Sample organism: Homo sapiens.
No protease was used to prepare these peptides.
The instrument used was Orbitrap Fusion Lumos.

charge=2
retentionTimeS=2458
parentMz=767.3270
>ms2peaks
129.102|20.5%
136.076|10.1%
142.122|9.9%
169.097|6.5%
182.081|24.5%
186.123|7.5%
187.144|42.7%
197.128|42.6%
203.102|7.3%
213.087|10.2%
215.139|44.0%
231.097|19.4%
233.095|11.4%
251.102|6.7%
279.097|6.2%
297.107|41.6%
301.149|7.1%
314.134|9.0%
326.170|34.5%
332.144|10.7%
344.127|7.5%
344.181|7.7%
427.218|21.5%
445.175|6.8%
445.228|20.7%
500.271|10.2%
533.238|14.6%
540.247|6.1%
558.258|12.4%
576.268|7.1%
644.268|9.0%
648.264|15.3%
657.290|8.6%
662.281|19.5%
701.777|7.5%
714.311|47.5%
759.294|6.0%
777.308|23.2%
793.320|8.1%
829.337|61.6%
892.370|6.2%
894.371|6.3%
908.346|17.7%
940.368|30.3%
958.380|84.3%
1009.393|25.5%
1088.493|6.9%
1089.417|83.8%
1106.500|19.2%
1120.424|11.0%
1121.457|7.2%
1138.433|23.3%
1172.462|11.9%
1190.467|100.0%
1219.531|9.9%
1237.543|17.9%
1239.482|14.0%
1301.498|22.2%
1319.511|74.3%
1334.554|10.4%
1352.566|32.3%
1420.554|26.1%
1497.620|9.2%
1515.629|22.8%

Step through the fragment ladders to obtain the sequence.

The precursor ion at m/z 767.3270 carries charge 2+, so its neutral mass is 1532.639 Da.

y ions in order from the C-terminus, measured from water plus a proton (19.018):
y1 182.081: +163.063 = Y
y2 297.107: +115.026 = D
y? 657.290: +360.183 = a stretch of undetermined residues
y? 714.311: +57.021 = G
y? 829.337: +115.026 = D
y? 958.380: +129.043 = E
y? 1089.417: +131.037 = M
y? 1190.467: +101.050 = T
y? 1319.511: +129.044 = E
y? 1420.554: +101.043 = T
From: last y ion; to: whole peptide (MH+); difference: 113.09 = L/I

b series, reading in from the N-terminus, initial value a proton (1.007):
b2 215.139: +214.132 = possibly L/I + T (order not shown)
b3 344.181: +129.042 = E
b4 445.228: +101.047 = T
b5 576.268: +131.040 = M
b? 1106.500: +530.232 = a stretch of undetermined residues
b? 1237.543: +131.043 = M
b? 1352.566: +115.023 = D
End of the b ladder to MH+ - H2O: 163.07 = Y

The complement of y 657.290 lies 229.14 from b 1106.500: possibly K + T (order not shown)

From these steps alone: LTETMEDG<229.14>MDY. L = Leu or Ile.

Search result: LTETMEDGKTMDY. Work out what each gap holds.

Gap 229.14 -> KT (229.143)
Whole peptide: calculated 1532.637 Da, measured 1532.639.

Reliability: 99%
What each peak is: y1 +Y (182.081), y2 +D (297.107), y5 +KTM (657.290), y6 +G (714.311), y7 +D (829.337), y8 +E (958.380), y9 +M (1089.417), y10 +T (1190.467), y11 +E (1319.511), y12 +T (1420.554), b2 +LT (215.139), b3 +E (344.181), b4 +T (445.228), b5 +M (576.268), b10 (1106.500), b11 +M (1237.543), b12 +D (1352.566), y2-H2O (279.097), y8-H2O (940.368), y10-H2O (1172.462), y11-H2O (1301.498), y12-H2O++ (701.777), b2-H2O (197.128), b3-H2O (326.170), b4-H2O (427.218), b5-H2O (558.258), b10-H2O (1088.493), b11-H2O (1219.531), b12-H2O (1334.554), a2 (187.144), internal GK (186.123), internal TE-CO (203.102), internal TE-H2O (213.087), internal TE (231.097), internal TM (233.095), internal DGK (301.149), internal TET-H2O (314.134), internal TET (332.144), imm(Y) (136.076)